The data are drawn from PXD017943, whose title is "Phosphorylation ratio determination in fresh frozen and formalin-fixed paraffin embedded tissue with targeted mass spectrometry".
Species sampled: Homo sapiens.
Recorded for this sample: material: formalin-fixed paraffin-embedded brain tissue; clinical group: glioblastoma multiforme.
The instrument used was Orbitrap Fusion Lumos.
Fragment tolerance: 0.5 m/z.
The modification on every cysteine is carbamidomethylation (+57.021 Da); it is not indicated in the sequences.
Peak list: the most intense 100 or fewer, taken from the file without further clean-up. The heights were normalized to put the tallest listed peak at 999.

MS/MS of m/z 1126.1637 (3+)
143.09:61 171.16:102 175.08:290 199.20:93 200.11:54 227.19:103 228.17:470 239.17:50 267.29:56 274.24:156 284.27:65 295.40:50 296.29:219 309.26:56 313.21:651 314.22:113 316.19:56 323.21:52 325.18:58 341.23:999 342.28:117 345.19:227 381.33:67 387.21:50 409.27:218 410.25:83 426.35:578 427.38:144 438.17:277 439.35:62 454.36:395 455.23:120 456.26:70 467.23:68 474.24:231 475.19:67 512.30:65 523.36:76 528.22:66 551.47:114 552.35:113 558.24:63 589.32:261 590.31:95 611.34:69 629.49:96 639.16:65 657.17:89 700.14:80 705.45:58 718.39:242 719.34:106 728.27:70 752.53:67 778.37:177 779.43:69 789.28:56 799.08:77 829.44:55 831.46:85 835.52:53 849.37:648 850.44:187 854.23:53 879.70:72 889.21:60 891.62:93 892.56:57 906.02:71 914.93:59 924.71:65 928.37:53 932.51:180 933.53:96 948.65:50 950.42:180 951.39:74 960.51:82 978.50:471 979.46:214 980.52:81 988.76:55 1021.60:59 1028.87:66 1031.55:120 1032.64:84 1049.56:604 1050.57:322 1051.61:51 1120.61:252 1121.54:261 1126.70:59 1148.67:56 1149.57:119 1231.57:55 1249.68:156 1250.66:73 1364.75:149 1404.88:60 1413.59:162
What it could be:
#1 LGGLLPPGGEGGPEATVVS(+79.97)DEDEAAEMEDEAVR | high, 85%
#2 LGGLLPPGGEGGPEAT(+79.97)VVSDEDEAAEMEDEAVR | very low, 15%
PTMs: phosphorylation on S19
Chemical formula: C137H219N36O59PS
Monoisotopic mass: 3375.4701 Da
Precursor error: -0.3 ppm
Protein match: 1-phosphatidylinositol 4,5-bisphosphate phosphodiesterase delta-1 (PLCD1, P51178)
Species: Homo sapiens
Matched peaks (best match): 143.09: a2 | 171.16: b2 | 175.08: y1 | 228.17: b3 | 274.24: y2 | 313.21: a4 | 323.21: b4-H2O | 341.23: b4 | 345.19: y3 | 426.35: a5 | 454.36: b5 | 455.23: b5 isotope | 474.24: y4 | 475.19: y4 isotope | 523.36: a6 | 551.47: b6 | 589.32: y5 | 590.31: y5 isotope | 705.45: b8 | 718.39: y6 | 719.34: y6 isotope | 831.46: y7-H2O | 849.37: y7 | 850.44: y7 isotope | 891.62: b10 | 892.56: b10 isotope | 948.65: b11 | 960.51: y8-H2O | 978.50: y8 | 979.46: y8 isotope | 1031.55: y9-H2O | 1032.64: y9-H2O isotope | 1049.56: y9 | 1050.57: y9 isotope | 1120.61: y10 | 1249.68: y11 | 1250.66: y11 isotope | 1364.75: y27-H3PO4²⁺ or y12 | 1413.59: y27²⁺